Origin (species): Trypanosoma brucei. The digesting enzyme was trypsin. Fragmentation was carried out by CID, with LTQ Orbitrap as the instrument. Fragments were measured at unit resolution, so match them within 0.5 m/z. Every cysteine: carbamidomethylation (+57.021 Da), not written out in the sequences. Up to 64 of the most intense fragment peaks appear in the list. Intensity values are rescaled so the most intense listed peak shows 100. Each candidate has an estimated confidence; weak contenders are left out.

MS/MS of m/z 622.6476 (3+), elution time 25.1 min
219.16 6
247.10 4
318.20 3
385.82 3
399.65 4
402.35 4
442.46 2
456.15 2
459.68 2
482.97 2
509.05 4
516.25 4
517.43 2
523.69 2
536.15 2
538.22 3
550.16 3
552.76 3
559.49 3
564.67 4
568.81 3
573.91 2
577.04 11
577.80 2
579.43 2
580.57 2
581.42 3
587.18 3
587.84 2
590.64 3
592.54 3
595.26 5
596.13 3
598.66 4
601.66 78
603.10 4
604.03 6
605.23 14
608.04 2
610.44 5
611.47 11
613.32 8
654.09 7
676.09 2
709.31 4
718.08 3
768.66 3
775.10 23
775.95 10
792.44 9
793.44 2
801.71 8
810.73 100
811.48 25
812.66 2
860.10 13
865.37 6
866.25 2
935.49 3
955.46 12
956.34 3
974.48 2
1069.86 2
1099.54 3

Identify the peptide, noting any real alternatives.
M(ox)VANQTHIYYINAPSK, probability 99%

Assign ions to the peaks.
{"a2": 219.16, "b2": 247.10, "b3": 318.20, "b7^2": 399.65, "y4": 402.35, "y5": 516.25, "y13^2": 775.10, "y7": 792.44, "y7 isotope": 793.44, "y14-H2O^2 or y14-NH3^2": 801.71, "y14^2": 810.73, "y15^2": 860.10, "y8": 955.46, "y8 isotope": 956.34}

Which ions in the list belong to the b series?
b2, b3 and b7.

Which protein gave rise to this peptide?
Heat shock protein, mitochondrial, putative (Tb11.02.0250, Q386P5), residues 527 to 542.